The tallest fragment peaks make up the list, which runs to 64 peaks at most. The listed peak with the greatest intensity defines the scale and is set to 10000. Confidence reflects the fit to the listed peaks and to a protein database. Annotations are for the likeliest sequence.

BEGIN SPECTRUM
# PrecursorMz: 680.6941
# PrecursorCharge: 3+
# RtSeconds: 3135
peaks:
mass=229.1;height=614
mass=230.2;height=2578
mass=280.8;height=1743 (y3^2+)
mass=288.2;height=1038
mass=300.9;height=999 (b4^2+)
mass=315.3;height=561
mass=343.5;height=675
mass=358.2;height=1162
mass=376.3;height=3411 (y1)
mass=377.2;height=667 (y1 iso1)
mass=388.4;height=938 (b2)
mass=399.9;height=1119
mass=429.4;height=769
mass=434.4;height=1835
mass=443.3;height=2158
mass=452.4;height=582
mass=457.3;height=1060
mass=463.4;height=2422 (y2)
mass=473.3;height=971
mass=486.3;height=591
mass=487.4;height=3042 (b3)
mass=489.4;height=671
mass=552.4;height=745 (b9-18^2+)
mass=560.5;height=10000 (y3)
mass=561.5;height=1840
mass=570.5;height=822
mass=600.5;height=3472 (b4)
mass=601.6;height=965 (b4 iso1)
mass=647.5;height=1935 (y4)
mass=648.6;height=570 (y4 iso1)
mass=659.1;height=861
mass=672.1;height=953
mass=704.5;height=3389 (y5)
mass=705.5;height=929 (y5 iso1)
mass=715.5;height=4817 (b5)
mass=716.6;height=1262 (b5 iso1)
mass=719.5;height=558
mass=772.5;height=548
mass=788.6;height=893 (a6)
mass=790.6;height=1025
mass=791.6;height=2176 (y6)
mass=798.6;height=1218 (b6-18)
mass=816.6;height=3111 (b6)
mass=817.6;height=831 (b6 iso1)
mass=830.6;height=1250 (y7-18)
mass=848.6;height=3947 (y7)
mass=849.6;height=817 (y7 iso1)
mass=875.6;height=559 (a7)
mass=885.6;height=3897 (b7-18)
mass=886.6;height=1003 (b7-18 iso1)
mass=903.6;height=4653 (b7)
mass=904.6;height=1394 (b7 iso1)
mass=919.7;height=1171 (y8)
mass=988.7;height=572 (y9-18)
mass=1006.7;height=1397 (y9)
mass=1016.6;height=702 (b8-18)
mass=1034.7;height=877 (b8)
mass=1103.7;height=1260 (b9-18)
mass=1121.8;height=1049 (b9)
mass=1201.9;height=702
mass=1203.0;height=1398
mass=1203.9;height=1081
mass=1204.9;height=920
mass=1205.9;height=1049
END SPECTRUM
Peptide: (+229.16)-ASVLDTSMSAGSGSPSK(+229.16) [99%]
Chemical formula: C79[13C]8H148N20[15N]2O31S | Source protein: LIM and calponin homology domains-containing protein 1 (LIMCH1, Q9UPQ0) | Taxon: Homo sapiens | Measured neutral mass: 2039.060 Da

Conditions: Sample from Homo sapiens. Enzyme used for proteolysis: trypsin. Spectra from Orbitrap Fusion, fragmentation method HCD. Fragments were measured at unit resolution, so match them within 0.5 m/z.